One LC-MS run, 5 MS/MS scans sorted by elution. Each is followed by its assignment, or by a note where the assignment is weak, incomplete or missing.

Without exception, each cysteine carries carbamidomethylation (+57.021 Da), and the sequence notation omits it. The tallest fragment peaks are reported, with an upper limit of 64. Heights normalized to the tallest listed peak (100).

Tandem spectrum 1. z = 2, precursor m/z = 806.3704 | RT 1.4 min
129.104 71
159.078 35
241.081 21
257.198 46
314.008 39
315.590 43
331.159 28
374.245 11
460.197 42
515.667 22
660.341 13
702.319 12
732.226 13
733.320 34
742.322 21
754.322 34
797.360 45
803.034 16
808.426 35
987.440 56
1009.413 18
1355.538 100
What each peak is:
b2+: 257.198
y3+: 374.245
b12++: 733.320
y12++: 742.322
y6+: 754.322
precursor-H2O++: 797.360
b8+: 987.440
y11+: 1355.538
Rank 1: KKPMDEEENDQVK and a sodium ion in place of a proton (+21.982 Da), position not fixed by the fragments 90%

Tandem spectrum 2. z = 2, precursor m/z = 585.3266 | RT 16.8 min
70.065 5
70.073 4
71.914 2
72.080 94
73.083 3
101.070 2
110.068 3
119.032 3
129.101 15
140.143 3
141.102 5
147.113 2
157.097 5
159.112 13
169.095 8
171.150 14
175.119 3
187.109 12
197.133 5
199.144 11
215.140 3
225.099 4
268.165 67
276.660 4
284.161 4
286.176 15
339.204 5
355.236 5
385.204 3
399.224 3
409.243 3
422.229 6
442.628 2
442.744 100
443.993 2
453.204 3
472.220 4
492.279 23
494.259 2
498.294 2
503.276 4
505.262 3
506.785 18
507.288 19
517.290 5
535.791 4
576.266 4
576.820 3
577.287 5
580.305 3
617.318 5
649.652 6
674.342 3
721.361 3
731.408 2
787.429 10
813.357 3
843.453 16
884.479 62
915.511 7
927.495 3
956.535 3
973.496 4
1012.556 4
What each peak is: none made
Rank 1: no confident match

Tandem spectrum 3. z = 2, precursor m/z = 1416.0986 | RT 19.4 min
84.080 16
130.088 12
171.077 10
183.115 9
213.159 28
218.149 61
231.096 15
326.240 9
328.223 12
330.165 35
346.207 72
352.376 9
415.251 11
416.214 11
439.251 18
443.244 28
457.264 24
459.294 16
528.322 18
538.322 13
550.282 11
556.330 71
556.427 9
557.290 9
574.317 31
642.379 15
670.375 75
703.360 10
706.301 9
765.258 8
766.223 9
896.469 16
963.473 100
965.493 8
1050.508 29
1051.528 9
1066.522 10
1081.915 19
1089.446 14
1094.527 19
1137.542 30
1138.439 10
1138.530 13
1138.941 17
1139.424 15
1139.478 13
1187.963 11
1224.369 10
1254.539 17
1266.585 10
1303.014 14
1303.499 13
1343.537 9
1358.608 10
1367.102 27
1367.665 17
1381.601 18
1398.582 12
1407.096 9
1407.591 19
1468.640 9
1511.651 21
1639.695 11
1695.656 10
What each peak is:
imm. K-NH3: 84.080
y1-NH3+: 130.088
y2+: 218.149
internal-TE: 231.096
b3+: 328.223
internal-TEV: 330.165
y3+: 346.207
b4-H2O+: 439.251
b4+: 457.264
y4+: 459.294
b5-H2O+: 538.322
b5+: 556.330
y5-NH3+: 557.290
y5+: 574.317
a6+: 642.379
b6+: 670.375
y6+: 703.360
b8+: 896.469
y8+: 963.473
b9-H3PO4+: 965.493
y9+: 1050.508
y19-H3PO4++: 1089.446
b10-H3PO4+: 1094.527
y10+: 1137.542
y19++: 1138.439
y19++ iso1: 1138.941
y20++: 1187.963
y11+: 1266.585
y22++: 1303.014
precursor-H3PO4++: 1367.102
y12+: 1381.601
precursor-H2O++: 1407.096
precursor-NH3++: 1407.591
y14+: 1639.695
Rank 1: IITEVNPES[+79.9663]EEEDESSPYEDIQAK 98%
Intensity explained: 69%
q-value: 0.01

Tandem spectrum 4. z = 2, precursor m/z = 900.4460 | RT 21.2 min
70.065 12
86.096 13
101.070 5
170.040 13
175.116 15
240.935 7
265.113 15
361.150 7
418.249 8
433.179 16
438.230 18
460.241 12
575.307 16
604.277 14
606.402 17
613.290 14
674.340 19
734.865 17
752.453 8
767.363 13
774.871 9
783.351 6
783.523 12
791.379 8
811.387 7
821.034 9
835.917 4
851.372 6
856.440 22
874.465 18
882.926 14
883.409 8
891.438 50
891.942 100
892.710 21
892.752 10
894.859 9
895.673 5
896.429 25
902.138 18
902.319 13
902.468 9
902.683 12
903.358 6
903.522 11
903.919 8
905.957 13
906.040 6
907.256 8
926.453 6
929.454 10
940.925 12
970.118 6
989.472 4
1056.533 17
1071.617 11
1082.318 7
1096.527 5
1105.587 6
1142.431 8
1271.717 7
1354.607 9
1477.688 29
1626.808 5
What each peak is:
imm. P: 70.065
imm. L/I: 86.096
imm. Q: 101.070
y1+: 175.116
y5+: 575.307
b11-H2O++: 604.277
b11++: 613.290
b6+: 674.340
b7+: 811.387
y8-H2O+: 856.440
y8+: 874.465
precursor-H2O++: 891.438
precursor-NH3++: 891.942
y9+: 989.472
b12+: 1354.607
Rank 1: EALQPIHDLADEAISR, carrying a sodium ion in place of a proton (+21.982 Da) at an undetermined site 40%; or anything else 60%

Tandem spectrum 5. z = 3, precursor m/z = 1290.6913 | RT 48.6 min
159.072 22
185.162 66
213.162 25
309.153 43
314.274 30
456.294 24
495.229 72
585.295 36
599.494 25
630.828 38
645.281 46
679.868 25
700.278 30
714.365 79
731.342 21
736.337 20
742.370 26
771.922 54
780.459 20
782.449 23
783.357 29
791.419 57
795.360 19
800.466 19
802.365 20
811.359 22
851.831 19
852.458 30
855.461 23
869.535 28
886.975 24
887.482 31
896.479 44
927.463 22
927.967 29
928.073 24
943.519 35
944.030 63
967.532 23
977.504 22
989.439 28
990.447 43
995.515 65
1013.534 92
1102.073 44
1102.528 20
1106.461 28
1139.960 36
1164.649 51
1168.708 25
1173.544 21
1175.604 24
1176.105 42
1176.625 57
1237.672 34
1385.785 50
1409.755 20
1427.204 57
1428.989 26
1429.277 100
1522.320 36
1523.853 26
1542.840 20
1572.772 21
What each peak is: none made
Rank 1: unassigned

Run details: Peptides were generated by digestion with trypsin. Ions fragmented via CID.